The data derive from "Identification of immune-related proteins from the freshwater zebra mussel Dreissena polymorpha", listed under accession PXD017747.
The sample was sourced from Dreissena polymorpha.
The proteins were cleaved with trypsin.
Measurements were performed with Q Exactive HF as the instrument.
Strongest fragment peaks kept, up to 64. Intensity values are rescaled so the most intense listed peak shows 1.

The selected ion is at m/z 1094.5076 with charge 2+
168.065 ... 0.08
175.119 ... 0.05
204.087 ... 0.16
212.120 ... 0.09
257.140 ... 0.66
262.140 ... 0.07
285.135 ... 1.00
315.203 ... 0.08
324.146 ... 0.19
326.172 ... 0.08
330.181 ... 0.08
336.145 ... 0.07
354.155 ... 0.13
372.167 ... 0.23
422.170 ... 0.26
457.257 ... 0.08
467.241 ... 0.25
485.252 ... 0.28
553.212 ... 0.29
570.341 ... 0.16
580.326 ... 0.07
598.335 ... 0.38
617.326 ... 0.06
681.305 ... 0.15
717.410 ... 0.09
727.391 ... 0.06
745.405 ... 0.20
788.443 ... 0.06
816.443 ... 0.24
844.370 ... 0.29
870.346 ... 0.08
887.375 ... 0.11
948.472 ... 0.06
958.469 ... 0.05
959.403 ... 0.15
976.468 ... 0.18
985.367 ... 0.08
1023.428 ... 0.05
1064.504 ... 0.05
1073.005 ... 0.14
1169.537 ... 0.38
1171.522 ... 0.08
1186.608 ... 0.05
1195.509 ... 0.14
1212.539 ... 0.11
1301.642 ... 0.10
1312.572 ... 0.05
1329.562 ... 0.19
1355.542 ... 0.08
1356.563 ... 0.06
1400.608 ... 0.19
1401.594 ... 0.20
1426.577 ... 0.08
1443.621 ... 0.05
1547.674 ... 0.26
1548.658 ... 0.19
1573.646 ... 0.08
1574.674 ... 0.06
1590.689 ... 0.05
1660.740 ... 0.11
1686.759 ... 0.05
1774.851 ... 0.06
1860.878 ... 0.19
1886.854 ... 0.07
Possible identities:
* HFSLLFAC[+57.0215]PIDYK[+43.0058]MC[+57.0215]DK, likely
Measured neutral mass: 2187.001 Da
Peak labels:
b2: 285.135
a2: 257.140
b5: 598.335
y4: 553.212
b4: 485.252
y3: 422.170
b4-H2O: 467.241
b7: 816.443
b3: 372.167
b6: 745.405
b8: 976.468
a5: 570.341
y9-NH3: 1195.509
b3-H2O: 354.155
y9: 1212.539
y6: 887.375
b11: 1301.642
a6: 717.410
a4: 457.257
y11-NH3: 1426.577
y10-NH3: 1355.542
y6-NH3: 870.346
int(PID): 326.172
y7-NH3: 985.367
y12-NH3: 1573.646
b5-H2O: 580.326
y15-NH3: 1886.854
y2: 262.140
a7: 788.443
a8: 948.472
b6-H2O: 727.391
y11: 1443.621
y12: 1590.689
b10: 1186.608
b8-H2O: 958.469